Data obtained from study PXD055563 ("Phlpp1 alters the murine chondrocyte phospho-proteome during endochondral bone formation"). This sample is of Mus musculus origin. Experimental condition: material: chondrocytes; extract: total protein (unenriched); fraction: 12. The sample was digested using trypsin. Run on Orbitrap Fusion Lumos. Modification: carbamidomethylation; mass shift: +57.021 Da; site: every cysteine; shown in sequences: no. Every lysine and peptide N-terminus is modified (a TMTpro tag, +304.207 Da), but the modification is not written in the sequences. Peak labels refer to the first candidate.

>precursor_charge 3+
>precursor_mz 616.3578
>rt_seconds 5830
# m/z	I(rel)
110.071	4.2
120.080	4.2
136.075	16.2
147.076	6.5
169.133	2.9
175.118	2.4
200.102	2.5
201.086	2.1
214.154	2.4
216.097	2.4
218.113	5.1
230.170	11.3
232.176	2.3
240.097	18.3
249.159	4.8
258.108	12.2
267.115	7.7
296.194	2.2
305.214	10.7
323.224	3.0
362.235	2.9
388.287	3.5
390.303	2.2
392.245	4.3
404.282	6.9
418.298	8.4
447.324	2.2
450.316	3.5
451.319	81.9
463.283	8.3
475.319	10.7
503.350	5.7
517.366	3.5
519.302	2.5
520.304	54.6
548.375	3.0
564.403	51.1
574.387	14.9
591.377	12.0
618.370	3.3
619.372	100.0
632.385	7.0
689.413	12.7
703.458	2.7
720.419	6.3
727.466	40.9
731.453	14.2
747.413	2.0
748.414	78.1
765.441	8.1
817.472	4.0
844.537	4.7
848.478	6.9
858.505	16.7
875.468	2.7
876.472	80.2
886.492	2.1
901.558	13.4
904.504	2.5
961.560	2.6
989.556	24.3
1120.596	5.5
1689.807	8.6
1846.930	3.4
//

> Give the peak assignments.
136.075	imm Y
240.097	internal-EQ-H2O
258.108	internal-EQ
305.214	cleaved tag
392.245	b1
451.319	y1
463.283	b2
520.304	b3
564.403	y2
591.377	a4
619.372	b4
720.419	a5
727.466	y3
748.414	b5
848.478	a6
858.505	y4
876.472	b6
961.560	a7
989.556	b7
1120.596	b8

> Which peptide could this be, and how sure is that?
SAGVEQLMYIK
Probability correct: 99%

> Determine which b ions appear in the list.
b1, b2, b3, b4, b5, b6, b7 and b8.

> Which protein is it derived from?
Protein FAM50A (Fam50a, Q9WV03), residues 243 to 253.

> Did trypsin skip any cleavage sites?
It has none.